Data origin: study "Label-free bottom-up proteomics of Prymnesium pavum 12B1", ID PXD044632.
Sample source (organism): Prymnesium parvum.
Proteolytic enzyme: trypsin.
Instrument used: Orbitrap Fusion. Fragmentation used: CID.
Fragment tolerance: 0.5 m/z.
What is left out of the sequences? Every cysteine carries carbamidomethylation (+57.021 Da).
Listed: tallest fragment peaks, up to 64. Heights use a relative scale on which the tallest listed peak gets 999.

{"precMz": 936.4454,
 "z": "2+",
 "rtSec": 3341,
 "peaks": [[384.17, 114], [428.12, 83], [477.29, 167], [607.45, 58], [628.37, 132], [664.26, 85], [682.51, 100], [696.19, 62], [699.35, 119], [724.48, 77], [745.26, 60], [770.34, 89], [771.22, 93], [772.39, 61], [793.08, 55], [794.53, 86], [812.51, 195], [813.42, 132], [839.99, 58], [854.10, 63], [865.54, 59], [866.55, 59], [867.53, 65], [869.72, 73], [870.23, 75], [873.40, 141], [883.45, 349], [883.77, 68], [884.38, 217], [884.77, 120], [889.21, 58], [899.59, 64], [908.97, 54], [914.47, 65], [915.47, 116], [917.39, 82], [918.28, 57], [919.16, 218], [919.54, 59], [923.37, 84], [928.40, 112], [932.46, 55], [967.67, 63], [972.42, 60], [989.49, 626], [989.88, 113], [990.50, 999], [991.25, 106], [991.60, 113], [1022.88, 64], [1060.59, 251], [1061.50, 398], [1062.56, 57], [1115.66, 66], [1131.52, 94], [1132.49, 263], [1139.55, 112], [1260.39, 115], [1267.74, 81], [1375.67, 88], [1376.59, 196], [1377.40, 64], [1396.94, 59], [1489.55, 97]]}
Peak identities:
y10	989.49
b10	883.45
y11	1060.59
b9	812.51
y5	477.29
b9 13C	813.42
y9-NH3	915.47
y13	1260.39
b5	384.17
y12	1131.52
y14	1375.67
b9-H2O	794.53
y9-H2O	914.47
y10-NH3	972.42
b10-H2O	865.54
y9	932.46
Proposed peptide: LAAGALDEAAGPTQEGDASK
How sure: strong
PTMs: none | Chemical formula: C77H126N22O32 | Matched intensity: 31% | Bond coverage: 8 of 19 | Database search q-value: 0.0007 | Protein: Protein farnesyltransferase/geranylgeranyltransferase type-1 subunit alpha (AB1Y20_017548, A0AB34JPG4) | Organism: Prymnesium parvum | Observed mass: 1870.876 Da | Order not shown by the fragments: L1-A5, P12-E15, G16-K20